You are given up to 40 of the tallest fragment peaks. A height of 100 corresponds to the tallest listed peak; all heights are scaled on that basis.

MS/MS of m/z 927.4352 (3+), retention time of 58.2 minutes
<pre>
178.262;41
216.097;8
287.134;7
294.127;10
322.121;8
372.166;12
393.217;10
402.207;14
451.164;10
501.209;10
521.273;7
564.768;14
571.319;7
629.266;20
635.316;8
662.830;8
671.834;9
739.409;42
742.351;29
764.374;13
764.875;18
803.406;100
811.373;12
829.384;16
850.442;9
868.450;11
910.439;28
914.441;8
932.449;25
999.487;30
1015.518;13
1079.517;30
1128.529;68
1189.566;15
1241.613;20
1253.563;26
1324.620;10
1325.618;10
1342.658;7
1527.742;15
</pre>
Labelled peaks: no ion series assigned
Call: no confident match
Neutral mass: 2779.284 Da

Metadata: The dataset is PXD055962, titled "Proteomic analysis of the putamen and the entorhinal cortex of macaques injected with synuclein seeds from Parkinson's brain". Experimental condition: organism: Papio (baboon). Proteolytic enzyme: trypsin. MS instrument: Orbitrap Fusion Lumos | fragmentation: HCD.